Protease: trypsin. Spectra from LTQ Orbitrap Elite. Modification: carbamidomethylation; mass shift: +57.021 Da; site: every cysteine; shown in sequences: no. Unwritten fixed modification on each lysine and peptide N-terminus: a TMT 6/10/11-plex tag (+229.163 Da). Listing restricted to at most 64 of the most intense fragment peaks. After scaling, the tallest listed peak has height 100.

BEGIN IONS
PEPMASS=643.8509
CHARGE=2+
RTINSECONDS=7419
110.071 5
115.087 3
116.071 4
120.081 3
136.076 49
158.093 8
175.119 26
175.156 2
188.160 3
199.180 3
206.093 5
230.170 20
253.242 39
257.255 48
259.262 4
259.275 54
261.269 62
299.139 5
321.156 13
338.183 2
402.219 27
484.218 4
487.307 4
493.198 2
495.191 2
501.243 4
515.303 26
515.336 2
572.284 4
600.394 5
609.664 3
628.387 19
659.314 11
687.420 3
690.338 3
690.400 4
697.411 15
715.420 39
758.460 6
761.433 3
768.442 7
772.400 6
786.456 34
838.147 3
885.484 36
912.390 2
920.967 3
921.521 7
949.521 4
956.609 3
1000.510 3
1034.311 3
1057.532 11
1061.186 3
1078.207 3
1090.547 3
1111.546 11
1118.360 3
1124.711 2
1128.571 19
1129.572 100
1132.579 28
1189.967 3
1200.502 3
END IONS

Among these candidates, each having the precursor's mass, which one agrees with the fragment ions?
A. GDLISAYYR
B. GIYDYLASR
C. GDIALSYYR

Answer: A
Per candidate, the matched b and y ions number 14 for A, 2 for B and 10 for C.

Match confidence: 99%
Matched peaks: 136.076 = imm. Y | 158.093 = y1-NH3 | 175.119 = y1 | 230.170 = intact tag | 321.156 = y2-NH3 | 338.183 = y2 | 402.219 = b2 | 484.218 = y3-NH3 | 487.307 = a3 | 501.243 = y3 | 515.303 = b3 | 572.284 = y4 | 600.394 = a4 | 628.387 = b4 | 659.314 = y5 | 687.420 = a5 | 697.411 = b5-H2O | 715.420 = b5 | 758.460 = a6 | 768.442 = b6-H2O | 772.400 = y6 | 786.456 = b6 | 885.484 = y7 | 921.521 = a7 | 949.521 = b7 | 1000.510 = y8